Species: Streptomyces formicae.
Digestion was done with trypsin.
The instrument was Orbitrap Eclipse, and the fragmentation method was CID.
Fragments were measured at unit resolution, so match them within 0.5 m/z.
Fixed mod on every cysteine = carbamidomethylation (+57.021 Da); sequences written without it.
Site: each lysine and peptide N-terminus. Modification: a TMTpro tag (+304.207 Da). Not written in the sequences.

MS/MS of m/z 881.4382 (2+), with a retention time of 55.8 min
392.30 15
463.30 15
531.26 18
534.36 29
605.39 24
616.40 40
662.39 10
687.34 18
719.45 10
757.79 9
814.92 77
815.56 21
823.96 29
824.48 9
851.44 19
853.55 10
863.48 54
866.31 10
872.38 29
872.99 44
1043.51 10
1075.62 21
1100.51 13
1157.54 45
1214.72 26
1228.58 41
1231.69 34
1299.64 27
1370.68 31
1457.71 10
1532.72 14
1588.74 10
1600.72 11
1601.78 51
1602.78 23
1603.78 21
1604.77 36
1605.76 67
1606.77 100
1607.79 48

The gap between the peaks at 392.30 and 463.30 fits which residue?
Between the peaks lies a gap of 71.00, matching alanine (A), for which the residue mass is 71.04.

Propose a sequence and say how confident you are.
1. SAAAGGCPVRPWND [0.99]

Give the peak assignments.
y(4) = 531.26; y(5) = 687.34; y(8) = 1043.51; y(9) = 1100.51; y(10) = 1157.54; y(11) = 1228.58; y(12) = 1299.64; y(13) = 1370.68; b(1) = 392.30; b(2) = 463.30; b(3) = 534.36; b(4) = 605.39; b(5) = 662.39; b(6) = 719.45; b(9) = 1075.62; b(10) = 1231.69; b(10)^2 = 616.40; b(13)^2 = 814.92; b(10)-17 = 1214.72; a(7) = 851.44; precursor-18^2 = 872.38

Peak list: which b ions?
b1, b2, b3, b4, b5, b6, b9, b10 and b13.

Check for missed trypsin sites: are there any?
No.

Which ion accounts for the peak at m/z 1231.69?
m/z 1231.69, ion b(10), the first 10 residues (SAAAGGCPVR), charge 1+.